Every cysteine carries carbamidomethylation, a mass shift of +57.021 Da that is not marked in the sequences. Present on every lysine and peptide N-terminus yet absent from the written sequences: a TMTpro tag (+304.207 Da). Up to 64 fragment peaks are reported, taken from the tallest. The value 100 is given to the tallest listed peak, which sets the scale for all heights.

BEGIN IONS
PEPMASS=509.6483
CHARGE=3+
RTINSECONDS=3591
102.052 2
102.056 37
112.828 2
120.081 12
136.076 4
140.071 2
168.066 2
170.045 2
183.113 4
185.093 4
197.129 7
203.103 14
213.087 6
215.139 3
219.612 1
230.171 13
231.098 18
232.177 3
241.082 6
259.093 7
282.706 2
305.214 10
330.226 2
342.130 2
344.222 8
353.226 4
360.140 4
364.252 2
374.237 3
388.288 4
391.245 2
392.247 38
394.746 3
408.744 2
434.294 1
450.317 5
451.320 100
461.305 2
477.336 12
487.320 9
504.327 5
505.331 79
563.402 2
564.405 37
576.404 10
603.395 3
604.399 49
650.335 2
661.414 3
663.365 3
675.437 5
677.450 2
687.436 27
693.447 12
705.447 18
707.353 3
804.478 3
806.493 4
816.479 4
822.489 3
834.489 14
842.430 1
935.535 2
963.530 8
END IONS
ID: SLVTEELK
ID confidence: 99%
Not ruled out: n/a
PTMs: only the fixed ones | Formula: C56[13C]14H121N11[15N]4O21 | Theoretical neutral mass: 1525.9213 Da | Mass error: +1.2 ppm | Explained intensity: 82% | Backbone bonds with an ion: 7 of 7 | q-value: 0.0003 | Precursor neutral mass: 1525.923 Da | Residues the ladder does not order: none
Ion assignments: 451.320 is y1, 505.331 is b2, 604.399 is b3, 392.247 is b1, 102.056 is imm(E), 564.405 is y2, 687.436 is b4-H2O, 705.447 is b4, 231.098 is TE internal, 834.489 is b5, 203.103 is TE-CO internal, 693.447 is y3, 477.336 is a2, 305.214 is cleaved tag, 576.404 is a3, 487.320 is b2-H2O, 963.530 is b6, 259.093 is EE internal, 241.082 is EE-H2O internal, 213.087 is TE-H2O internal, 675.437 is y3-H2O, 360.140 is TEE internal, 816.479 is b5-H2O, 806.493 is a5, 804.478 is y4-H2O, 822.489 is y4, 342.130 is TEE-H2O internal, 364.252 is a1, 282.706 is y2^2, 935.535 is a6, 677.450 is a4, 434.294 is y1-NH3

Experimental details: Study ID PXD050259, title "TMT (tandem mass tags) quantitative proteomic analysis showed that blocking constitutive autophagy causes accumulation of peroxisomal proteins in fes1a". Sampled organism(s): Arabidopsis thaliana. Experimental condition: material: seedlings; medium: MS solid medium. The peptides result from digestion with trypsin. MS/MS on Q Exactive HF, fragmentation by HCD.